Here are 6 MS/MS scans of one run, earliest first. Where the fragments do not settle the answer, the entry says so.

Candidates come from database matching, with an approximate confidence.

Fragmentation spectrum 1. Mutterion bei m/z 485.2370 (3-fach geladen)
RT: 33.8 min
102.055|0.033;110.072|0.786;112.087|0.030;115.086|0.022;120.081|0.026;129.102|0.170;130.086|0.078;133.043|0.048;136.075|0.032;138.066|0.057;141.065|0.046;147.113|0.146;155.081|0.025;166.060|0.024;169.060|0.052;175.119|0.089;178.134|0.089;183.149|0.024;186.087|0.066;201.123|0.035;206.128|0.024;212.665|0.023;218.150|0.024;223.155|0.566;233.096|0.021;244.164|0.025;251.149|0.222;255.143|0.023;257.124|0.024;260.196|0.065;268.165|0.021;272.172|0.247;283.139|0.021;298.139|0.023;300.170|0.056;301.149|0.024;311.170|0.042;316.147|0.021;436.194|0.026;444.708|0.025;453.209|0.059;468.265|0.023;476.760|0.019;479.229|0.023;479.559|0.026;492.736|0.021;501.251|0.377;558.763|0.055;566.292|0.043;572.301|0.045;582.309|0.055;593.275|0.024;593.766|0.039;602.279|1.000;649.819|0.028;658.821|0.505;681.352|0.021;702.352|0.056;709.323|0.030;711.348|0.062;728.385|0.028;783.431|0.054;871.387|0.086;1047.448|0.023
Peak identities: 175.119 y1 +R, 272.172 y2 +P, 300.170 y5^2 +NGR, 728.385 y6 +E, 444.708 y7^2 +C[Carbamidomethyl], 501.251 y8^2 +I, 558.763 y9^2 +D, 602.279 y10^2 +S, 658.821 y11^2 +I, 251.149 b2 +HI, 453.209 b4 +SD, 566.292 b5 +I, 255.143 y2-17, 206.128 y3-17^2, 468.265 y4-17, 582.309 y5-17, 711.348 y6-17, 871.387 y7-17, 436.194 y7-17^2, 492.736 y8-17^2, 593.275 y10-18^2, 593.766 y10-17^2, 649.819 y11-18^2, 223.155 a2, 479.229 p-18^3, 479.559 p-17^3, 201.123 internal IS, 298.139 internal ISD-18, 316.147 internal ISD, 102.055 E immonium, 110.072 H immonium, 112.087 R-17 immonium, 133.043 C(cam) immonium
Candidate peptides: {"HISDIC[Carbamidomethyl]ENGRPR": 0.99}
Monoisotopic mass: 1452.6892 Da
Precursor error: -0.0 ppm
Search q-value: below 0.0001

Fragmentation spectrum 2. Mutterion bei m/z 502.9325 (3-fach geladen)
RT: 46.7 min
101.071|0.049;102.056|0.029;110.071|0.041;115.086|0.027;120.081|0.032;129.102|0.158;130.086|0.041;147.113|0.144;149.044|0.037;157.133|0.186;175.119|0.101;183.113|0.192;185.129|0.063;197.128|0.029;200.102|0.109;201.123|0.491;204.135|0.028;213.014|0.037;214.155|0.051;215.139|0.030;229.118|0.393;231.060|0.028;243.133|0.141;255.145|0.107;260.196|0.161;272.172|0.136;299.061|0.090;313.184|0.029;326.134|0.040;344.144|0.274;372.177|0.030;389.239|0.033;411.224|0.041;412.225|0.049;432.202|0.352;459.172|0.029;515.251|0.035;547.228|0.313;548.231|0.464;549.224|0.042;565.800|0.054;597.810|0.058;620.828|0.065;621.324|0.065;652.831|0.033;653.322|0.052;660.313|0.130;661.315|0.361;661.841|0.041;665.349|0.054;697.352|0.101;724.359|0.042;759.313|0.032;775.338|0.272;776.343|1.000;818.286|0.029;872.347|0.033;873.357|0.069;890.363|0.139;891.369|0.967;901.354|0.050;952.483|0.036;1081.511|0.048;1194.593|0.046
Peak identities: 147.113 y1 +K, 724.359 y6, 412.225 y7^2 +V, 952.483 y8 +E, 1081.511 y9 +E, 1194.593 y10 +L, 597.810 y10^2, 661.841 y11^2 +Q, 697.352 y12^2 +A, 185.129 b2 +IA, 313.184 b3 +Q, 129.102 y1-18, 130.086 y1-17, 652.831 y11-18^2, 653.322 y11-17^2, 665.349 y12-64^2, 157.133 a2, 101.071 Q immonium, 102.056 E immonium
Candidate peptides: {"IAQLEEVKQSSM[Oxidation]K": 0.90}
Monoisotopic mass: 1505.7759 Da
Precursor error: -0.2 ppm
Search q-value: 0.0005
Probable co-eluting peptide: LDDLDC[Carbamidomethyl]PR, 2+, precursor 502.23. Ions: 175.119 y1, 229.118 b2, 272.172 y2, 344.144 b3, 432.202 y3, 547.228 y4, 660.313 y5, 775.338 y6, 890.363 y7

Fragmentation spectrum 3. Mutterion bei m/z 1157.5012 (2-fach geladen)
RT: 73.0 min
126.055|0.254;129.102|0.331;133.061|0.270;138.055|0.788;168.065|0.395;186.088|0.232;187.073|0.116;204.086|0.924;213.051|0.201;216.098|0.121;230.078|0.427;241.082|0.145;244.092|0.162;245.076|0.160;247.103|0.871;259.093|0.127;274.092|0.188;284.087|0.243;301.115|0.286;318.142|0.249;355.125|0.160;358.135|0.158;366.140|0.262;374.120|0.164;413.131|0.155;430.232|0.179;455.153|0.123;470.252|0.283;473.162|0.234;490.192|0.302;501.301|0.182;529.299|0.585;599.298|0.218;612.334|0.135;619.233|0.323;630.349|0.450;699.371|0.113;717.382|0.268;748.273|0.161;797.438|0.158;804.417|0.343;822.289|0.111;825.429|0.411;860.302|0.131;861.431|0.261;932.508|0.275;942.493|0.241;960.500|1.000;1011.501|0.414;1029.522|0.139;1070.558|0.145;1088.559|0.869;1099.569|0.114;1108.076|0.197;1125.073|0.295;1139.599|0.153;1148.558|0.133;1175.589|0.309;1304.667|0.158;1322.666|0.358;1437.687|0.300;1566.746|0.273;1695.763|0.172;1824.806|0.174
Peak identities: 133.061 y1 +N, 247.103 y2 +N, 318.142 y3 +A, 490.192 y5 +GD, 619.233 y6 +E, 748.273 y7 +E, 430.232 b4, 529.299 b5 +V, 630.349 b6 +T, 717.382 b7 +S, 804.417 b8 +S, 861.431 b9 +G, 960.500 b10 +V, 1088.559 b11 +Q, 1175.589 b12 +S, 1322.666 b13 +F, 1437.687 b14 +D, 1566.746 b15 +E, 1695.763 b16 +E, 1824.806 b17 +E, 230.078 y2-17, 301.115 y3-17, 473.162 y5-17, 860.302 y8-17, 612.334 b6-18, 699.371 b7-18, 942.493 b10-18, 1070.558 b11-18, 1304.667 b13-18, 501.301 a5, 932.508 a10, 186.088 internal AN, 187.073 internal EG, 216.098 internal QS, 241.082 internal EE-18, 244.092 internal GDA, 245.076 internal DE, 259.093 internal EE, 358.135 internal GDAN, 374.120 internal DEE
Candidate peptides: {"KVSDVTSSGVQSFDEEEGDANN": 0.99}
Monoisotopic mass: 2312.9881 Da
Precursor error: -0.1 ppm
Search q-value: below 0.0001

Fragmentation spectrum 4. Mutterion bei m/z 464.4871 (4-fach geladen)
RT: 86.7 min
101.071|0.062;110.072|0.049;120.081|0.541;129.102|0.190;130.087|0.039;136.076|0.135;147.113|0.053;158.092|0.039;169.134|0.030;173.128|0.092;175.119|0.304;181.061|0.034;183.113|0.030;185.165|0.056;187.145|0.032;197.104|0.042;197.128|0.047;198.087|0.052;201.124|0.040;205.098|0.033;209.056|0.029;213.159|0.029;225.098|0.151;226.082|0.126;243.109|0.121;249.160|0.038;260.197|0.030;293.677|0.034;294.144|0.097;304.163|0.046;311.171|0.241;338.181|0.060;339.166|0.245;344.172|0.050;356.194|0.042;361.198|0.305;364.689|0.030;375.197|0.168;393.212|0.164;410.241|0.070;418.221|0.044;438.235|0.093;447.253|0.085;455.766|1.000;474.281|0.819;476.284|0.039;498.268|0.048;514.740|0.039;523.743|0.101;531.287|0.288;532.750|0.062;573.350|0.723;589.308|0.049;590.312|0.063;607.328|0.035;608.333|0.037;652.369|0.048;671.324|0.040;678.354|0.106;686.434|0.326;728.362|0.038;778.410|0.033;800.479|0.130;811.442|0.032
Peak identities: 175.119 y1 +R, 304.163 y2 +E, 375.197 y3 +A, 531.287 y5 +GV, 678.354 y6 +F, 532.750 b9^2, 158.092 y1-17, 438.235 y8-17^2, 523.743 b9-18^2, 120.081 F immonium
Candidate peptides: {"M[Oxidation]KKEDDSLTIFGVAER": 0.90}
Monoisotopic mass: 1853.9193 Da
Precursor error: -0.0 ppm
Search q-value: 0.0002
Probable co-eluting peptide: QNIVLWR, 2+, precursor 464.77. Ions: 243.109 b2, 356.194 b3, 361.198 y2, 474.281 y3, 573.350 y4, 686.434 y5, 800.479 y6

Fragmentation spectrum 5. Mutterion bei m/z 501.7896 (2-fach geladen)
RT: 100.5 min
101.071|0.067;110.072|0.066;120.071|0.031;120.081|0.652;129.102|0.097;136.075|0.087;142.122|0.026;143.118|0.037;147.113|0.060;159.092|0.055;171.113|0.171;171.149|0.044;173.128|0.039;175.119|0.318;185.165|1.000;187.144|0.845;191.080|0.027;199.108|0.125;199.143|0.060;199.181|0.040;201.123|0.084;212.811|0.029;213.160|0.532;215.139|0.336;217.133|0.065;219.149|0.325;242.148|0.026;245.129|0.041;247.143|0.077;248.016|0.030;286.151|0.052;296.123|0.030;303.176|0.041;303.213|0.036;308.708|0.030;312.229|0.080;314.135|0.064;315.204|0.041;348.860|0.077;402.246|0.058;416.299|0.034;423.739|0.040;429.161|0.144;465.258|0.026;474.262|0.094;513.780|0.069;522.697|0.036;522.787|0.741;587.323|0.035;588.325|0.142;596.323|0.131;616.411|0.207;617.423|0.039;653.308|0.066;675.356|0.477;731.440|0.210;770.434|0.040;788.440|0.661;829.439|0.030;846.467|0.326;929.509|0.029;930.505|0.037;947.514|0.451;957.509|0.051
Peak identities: 175.119 y1 +R, 303.176 y2 +Q, 402.246 y3 +V, 588.325 y4 +W, 675.356 y5 +S, 788.440 y6 +L, 215.139 b2 +TL, 286.151 y2-17, 770.434 y6-18, 187.144 a2, 101.071 Q immonium, 159.092 W immonium
Candidate peptides: {"TLLSWVQR": 0.99}
Monoisotopic mass: 1001.5658 Da
Precursor error: -1.2 ppm
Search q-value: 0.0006

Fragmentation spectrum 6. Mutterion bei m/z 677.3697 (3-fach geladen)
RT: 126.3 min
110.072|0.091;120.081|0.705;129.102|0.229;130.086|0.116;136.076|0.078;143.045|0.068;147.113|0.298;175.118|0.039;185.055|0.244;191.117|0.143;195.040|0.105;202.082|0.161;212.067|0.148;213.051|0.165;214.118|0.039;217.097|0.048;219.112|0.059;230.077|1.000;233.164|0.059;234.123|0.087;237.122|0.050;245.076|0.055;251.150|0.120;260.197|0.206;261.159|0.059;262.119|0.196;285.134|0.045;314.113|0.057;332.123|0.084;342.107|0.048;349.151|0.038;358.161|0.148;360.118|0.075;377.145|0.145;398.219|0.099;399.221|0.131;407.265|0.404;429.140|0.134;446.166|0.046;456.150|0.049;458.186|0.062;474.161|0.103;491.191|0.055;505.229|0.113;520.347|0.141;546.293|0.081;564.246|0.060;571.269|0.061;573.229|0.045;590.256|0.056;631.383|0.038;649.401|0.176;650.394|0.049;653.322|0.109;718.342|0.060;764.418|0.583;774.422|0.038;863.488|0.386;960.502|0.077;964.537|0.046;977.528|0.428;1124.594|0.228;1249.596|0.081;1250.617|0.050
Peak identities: 147.113 y1 +K, 653.322 y6, 964.537 y9 +VVL, 219.112 b2 +AF, 129.102 y1-18, 130.086 y1-17, 191.117 a2, 120.081 F immonium, 136.076 Y immonium
Candidate peptides: {"AFTYINLDKVVLGTSNFK": 0.60, "anything else": 0.40}
Probable co-eluting peptide: DNFNVDEIFLK, 2+, precursor 677.34. Ions: 230.077 b2, 260.197 y2, 377.145 b3, 407.265 y3, 491.191 b4, 520.347 y4, 590.256 b5, 764.418 y6, 863.488 y7, 977.528 y8, 1124.594 y9

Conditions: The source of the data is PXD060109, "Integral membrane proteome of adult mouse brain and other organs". Sample species: Mus musculus. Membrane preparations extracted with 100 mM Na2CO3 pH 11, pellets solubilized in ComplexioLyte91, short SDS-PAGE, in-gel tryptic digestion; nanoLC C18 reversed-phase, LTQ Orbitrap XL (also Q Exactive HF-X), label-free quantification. Experimental condition: genotype: wild type; material: forebrain; extract: integral membrane fraction (carbonate-extracted); time: adult. Proteins were proteolysed with trypsin.